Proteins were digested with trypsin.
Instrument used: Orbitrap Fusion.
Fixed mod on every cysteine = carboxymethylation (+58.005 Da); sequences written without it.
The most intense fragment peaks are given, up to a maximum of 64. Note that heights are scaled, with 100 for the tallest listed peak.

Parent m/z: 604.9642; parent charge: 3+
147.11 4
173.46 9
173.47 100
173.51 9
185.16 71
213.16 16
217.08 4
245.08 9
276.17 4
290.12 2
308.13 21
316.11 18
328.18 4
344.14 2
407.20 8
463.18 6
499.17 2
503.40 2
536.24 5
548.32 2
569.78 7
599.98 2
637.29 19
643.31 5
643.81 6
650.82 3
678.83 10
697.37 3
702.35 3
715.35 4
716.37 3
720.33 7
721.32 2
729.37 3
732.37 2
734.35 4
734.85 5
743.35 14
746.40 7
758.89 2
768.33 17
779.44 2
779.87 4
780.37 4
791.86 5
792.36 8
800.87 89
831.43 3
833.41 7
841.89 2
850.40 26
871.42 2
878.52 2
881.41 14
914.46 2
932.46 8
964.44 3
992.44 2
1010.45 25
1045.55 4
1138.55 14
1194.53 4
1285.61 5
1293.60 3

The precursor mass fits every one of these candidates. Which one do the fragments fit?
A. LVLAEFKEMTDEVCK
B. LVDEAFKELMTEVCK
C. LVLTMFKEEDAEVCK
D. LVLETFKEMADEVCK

(B)
Matched b and y ions stand at 7 for A, 20 for B, 7 for C and 7 for D.

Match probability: 99%
Peak annotations: 147.11 (y1) | 185.16 (a2) | 213.16 (b2) | 217.08 (int DE-CO) | 245.08 (int DE) | 276.17 (int FK) | 290.12 (y2-H2O) | 308.13 (y2) | 316.11 (int DEA) | 328.18 (b3) | 407.20 (y3) | 463.18 (int DEAF) | 536.24 (y4) | 569.78 (y9²⁺) | 637.29 (y5) | 643.31 (y10²⁺) | 643.81 (y10²⁺ isotope) | 678.83 (y11²⁺) | 734.35 (y12-H2O²⁺) | 734.85 (y12-H2O²⁺ isotope) | 743.35 (y12²⁺) | 768.33 (y6) | 791.86 (y13-H2O²⁺) | 792.36 (y13-NH3²⁺) | 800.87 (y13²⁺) | 850.40 (y14²⁺) | 881.41 (y7) | 914.46 (b8-H2O) | 932.46 (b8) | 992.44 (y8-H2O) | 1010.45 (y8) | 1045.55 (b9) | 1138.55 (y9) | 1285.61 (y10)